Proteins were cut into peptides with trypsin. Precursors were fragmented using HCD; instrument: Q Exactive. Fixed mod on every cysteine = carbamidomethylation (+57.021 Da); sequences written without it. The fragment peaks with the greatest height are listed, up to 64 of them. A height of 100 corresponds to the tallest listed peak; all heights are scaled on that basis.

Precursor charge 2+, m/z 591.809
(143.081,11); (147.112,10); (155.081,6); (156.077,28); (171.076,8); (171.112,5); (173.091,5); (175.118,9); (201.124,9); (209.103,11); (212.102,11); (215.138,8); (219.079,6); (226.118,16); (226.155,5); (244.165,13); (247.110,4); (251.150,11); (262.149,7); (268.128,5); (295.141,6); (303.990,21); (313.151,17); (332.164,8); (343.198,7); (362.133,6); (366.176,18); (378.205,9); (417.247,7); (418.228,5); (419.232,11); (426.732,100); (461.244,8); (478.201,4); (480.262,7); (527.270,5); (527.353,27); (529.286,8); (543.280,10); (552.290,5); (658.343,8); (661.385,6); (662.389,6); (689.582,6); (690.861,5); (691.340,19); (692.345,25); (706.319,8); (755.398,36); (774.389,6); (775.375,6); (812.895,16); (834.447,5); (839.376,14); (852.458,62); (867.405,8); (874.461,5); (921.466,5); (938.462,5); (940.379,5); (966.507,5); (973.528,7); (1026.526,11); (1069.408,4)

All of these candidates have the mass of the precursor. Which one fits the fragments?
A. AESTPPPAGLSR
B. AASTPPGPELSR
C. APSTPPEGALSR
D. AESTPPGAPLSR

Select B (AASTPPGPELSR). Matches (b and y ions) = 3 for A, 9 for B, 3 for C and 3 for D.

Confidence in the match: 0.99
Ions assigned:
y1 175.118
y2 262.149
y6 658.343
y7 755.398
y7++ 378.205
y8 852.458
y8++ 426.732
b2 143.081
b10 921.466
y8-H2O 834.447
b3-H2O 212.102
b4-H2O 313.151